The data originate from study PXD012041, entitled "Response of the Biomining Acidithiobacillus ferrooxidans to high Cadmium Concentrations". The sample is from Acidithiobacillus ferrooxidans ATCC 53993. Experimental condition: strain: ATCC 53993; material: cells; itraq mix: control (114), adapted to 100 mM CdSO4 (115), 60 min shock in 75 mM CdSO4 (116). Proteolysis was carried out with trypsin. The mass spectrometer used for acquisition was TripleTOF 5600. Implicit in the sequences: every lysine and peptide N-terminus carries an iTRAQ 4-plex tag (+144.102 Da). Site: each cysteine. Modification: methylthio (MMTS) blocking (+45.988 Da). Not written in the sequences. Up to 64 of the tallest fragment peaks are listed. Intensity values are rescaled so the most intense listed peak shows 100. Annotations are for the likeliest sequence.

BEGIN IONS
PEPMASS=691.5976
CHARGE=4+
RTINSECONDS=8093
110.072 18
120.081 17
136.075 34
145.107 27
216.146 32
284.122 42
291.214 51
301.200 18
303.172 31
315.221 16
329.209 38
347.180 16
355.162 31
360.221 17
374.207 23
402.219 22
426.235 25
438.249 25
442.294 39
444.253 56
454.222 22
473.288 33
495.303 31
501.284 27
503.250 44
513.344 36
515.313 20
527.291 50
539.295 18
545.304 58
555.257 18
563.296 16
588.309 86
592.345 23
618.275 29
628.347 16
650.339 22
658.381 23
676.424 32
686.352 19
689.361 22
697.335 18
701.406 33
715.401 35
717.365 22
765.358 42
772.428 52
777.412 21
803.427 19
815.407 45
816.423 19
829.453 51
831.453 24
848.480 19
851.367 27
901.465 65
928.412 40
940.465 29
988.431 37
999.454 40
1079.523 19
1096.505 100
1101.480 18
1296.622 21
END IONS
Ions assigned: 303.172 -> y2 | 374.207 -> y3 | 503.250 -> y4 | 618.275 -> y5 | 765.358 -> y6 | 928.412 -> y7 | 999.454 -> y8 | 1096.505 -> y9 | 1296.622 -> y11 | 216.146 -> b1 | 315.221 -> b2 | 444.253 -> b3 | 545.304 -> b4 | 658.381 -> b5 | 715.401 -> b6 | 772.428 -> b7 | 901.465 -> b8 | 527.291 -> b4-H2O | 284.122 -> GEP internal | 355.162 -> PEGA internal | 120.081 -> F immonium | 136.075 -> Y immonium | 145.107 -> whole tag
What it could be:
- AVETLGGEPEGAVITVPAYFDEAQR, 0.99
Modifications: only the fixed ones
Calculated monoisotopic mass: 2762.3885 Da
Error: -9.8 ppm
Intensity explained: 45%
Backbone bonds with an ion: 17 of 24
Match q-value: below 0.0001
Protein: Chaperone protein HscA homolog (hscA, B5ENY5)
Measured neutral mass: 2762.361 Da
Order not fixed by the main ion series: P9-I14, T15-V16, Q24-R25